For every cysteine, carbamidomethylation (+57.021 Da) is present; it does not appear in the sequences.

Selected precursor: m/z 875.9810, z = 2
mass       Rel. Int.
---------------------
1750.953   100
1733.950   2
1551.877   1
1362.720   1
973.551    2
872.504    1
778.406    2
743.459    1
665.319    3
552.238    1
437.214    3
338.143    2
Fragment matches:
mz,ion
743.459,y6
872.504,y7
973.551,y8
338.143,b3
437.214,b4
552.238,b5
665.319,b6
778.406,b7
1362.720,b12
1750.953,precursor
Ranked matches:
#1 (+42.01)-ASHVDLLTELQLLEK - very likely
Mods: acetylation on the N-terminus
Chemical formula: C78H131N19O26
Explained intensity: 97%
Backbone bonds with an ion: 8 of 14
Protein match: Protein phosphatase 1 regulatory inhibitor subunit 16B (Ppp1r16b, Q8VHQ3)
Location: 2-16
Protein's organism: Mus musculus
Precursor neutral mass: 1749.947 Da
Order not shown by the fragments: A1-H3, L10-L12, L13-K15

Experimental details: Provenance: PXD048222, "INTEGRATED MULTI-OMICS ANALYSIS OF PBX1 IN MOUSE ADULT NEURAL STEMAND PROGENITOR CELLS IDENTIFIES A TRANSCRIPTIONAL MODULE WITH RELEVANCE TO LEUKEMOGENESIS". Derived from Mus musculus. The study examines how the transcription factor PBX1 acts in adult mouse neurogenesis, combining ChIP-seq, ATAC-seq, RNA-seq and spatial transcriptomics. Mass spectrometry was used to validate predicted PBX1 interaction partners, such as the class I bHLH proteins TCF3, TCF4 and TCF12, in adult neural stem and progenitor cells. The digesting enzyme was trypsin. Instrument: timsTOF Pro 2. The software merged each recognised isotope cluster into one peak at charge 1.